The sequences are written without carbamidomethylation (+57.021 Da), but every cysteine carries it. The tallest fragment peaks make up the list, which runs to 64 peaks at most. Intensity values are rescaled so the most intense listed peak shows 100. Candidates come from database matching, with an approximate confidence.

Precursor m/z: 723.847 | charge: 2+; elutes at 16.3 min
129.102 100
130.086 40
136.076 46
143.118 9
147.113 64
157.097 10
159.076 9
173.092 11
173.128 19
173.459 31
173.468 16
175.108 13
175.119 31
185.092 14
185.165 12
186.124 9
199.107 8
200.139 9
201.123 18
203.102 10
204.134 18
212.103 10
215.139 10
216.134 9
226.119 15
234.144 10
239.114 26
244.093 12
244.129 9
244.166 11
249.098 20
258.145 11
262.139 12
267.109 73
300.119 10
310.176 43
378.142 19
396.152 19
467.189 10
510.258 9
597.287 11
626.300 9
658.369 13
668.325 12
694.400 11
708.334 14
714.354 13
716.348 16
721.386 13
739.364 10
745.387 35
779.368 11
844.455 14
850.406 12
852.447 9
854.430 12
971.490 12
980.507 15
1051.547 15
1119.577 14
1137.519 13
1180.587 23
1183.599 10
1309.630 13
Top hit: HEEAGALAASAEYK
Confidence in the match: almost certain
Chemical formula: C62H95N17O23 | Intensity explained: 55% | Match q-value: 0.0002 | Neutral mass: 1445.679 Da | Order taken from the database: G5-A6, A11-E12
Fragment annotation: y1 147.11; y2 310.18; y4 510.26; y5 597.29; y6 668.33; y7 739.36; y8 852.45; y10 980.51; y11 1051.55; y12 1180.59; y13 1309.63; b2 267.11; b3 396.15; b4 467.19; b7 708.33; b8 779.37; b9 850.41; b12 1137.52; y1-H2O 129.10; y1-NH3 130.09; b2-H2O 249.10; b3-H2O 378.14; a2 239.11; int(AS) 159.08; Y immonium 136.08

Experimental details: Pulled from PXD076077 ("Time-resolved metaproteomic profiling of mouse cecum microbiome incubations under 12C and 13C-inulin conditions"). The proteins underwent trypsin digestion. The measurements used Orbitrap Fusion as the mass spectrometer and HCD for fragmentation.